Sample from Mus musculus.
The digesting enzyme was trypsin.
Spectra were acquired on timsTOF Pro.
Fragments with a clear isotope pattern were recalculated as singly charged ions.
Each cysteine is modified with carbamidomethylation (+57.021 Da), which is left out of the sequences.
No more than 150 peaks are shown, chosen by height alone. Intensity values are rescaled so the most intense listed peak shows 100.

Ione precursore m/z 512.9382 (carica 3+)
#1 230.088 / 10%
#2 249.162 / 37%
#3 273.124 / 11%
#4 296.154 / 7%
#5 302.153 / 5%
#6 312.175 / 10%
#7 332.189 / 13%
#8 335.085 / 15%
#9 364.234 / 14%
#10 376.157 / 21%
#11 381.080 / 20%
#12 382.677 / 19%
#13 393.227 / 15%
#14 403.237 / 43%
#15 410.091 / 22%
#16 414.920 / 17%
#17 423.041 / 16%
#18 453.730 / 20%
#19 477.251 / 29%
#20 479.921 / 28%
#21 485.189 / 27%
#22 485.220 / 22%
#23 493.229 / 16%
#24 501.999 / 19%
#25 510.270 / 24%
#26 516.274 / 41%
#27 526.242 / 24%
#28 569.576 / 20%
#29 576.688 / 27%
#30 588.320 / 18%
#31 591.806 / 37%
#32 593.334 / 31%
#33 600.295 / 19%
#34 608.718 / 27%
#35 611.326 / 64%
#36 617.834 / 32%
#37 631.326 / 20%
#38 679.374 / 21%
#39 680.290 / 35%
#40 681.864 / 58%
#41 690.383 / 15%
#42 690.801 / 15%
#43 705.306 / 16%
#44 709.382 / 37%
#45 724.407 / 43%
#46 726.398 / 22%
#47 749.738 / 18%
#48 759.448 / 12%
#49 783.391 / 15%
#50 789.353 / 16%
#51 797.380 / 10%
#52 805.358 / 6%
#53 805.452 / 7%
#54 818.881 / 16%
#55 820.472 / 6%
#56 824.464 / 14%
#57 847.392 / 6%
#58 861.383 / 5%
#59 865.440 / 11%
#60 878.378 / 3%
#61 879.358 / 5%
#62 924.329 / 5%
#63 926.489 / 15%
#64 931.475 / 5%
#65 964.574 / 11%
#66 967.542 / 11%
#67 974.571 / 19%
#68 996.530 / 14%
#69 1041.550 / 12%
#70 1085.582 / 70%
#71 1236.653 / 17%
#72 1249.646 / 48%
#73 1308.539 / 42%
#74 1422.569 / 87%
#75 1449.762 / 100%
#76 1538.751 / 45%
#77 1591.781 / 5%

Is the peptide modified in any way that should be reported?
Yes, list oxidation on M4.

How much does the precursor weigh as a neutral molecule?
1535.793 Da [(m/z − 1.00728) × 3].

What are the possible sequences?
SSLM[Oxidation]QHLLAHAQGK [almost certain]

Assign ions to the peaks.
332.189 y_3, 403.237 y_4, 611.326 y_6, 724.407 y_7, 974.571 y_9, 1249.646 y_11, 681.864 y_12²⁺, 1449.762 y_13, 926.489 b_8, 820.472 y_8-NH3, 1085.582 y_10-NH3, 364.234 int HLL, 393.227 int LAHA, 526.242 int LM[Oxidation]QH

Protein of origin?
Zinc finger and SCAN domain-containing protein 10 (Zscan10, Q3URR7), residues 447 to 460.

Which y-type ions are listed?
y3, y4, y6, y7, y9, y11, y12 and y13.

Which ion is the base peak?
m/z 1449.762 is identified as y_13, representing the last 13 residues (SLMQHLLAHAQGK), charge 1+.